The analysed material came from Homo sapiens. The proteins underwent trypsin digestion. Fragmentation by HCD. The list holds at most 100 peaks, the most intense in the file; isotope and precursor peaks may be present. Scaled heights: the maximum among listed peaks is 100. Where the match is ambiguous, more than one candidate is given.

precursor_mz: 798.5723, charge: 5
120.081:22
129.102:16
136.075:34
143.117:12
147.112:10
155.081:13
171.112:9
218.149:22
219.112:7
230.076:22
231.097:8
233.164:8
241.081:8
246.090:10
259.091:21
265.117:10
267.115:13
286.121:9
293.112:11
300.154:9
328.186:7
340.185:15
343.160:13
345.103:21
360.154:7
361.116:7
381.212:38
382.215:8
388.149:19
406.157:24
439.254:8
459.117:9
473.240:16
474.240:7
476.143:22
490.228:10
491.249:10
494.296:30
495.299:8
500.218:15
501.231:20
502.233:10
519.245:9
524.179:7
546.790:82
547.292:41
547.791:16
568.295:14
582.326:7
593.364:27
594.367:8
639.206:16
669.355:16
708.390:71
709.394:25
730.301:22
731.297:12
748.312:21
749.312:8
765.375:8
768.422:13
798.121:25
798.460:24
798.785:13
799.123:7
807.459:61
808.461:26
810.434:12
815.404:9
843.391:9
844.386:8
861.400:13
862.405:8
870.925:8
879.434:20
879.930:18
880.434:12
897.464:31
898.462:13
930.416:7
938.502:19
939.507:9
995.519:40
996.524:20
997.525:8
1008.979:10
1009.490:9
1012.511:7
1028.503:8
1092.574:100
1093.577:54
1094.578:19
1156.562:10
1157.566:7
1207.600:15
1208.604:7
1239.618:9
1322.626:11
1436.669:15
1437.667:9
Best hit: EEFINDISGGKPLEVEMAGIEYMNDDPGMVDVLYAK (prob. 99%)
PTMs: none | Theoretical neutral mass: 3987.8468 Da | Protein's organism: Homo sapiens
Fragment matches: 120.08 immonium F, 129.10 y1-H2O, 136.08 immonium Y, 143.12 int GI-CO, 147.11 y1, 155.08 int PG, 171.11 int GI, 218.15 y2, 230.08 int ND, 231.10 a2, 241.08 b2-H2O, 246.09 int MN, 259.09 b2, 265.12 int EY-CO, 286.12 int PGM, 293.11 int EY, 300.15 int GIE, 328.19 int DVL, 340.19 int PLE, 343.16 int IND, 345.10 int NDD, 361.12 int MND, 381.21 y3, 382.22 y3 M+1, 388.15 b3-H2O, 406.16 b3, 439.25 int PLEV, 476.14 int MNDD, 490.23 int FIND, 491.25 a4, 494.30 y4, 495.30 y4 M+1, 500.22 int PGMVD, 501.23 b4-H2O, 502.23 b4-H2O M+1, 519.25 b4, 524.18 int YMND, 546.79 y10++, 547.29 y10++ M+1, 547.79 y10++ M+2, 568.30 int PLEVE, 593.36 y5, 594.37 y5 M+1, 708.39 y6, 709.39 y6 M+1, 730.30 b6-H2O, 748.31 b6, 749.31 b6 M+1, 765.38 b14++, 807.46 y7, 808.46 y7 M+1, 843.39 b7-H2O, 861.40 b7, 862.41 b7 M+1, 870.93 b16-NH3++, 879.43 b16++, 879.93 b16++ M+1, 880.43 b16++ M+2, 930.42 y16++, 938.50 y8, 939.51 y8 M+1, 995.52 y9, 996.52 y9 M+1, 997.53 y9 M+2, 1008.98 b19++, 1009.49 b19++ M+1, 1092.57 y10, 1093.58 y10 M+1, 1094.58 y10 M+2, 1207.60 y11, 1208.60 y11 M+1, 1322.63 y12, 1436.67 y13, 1437.67 y13 M+1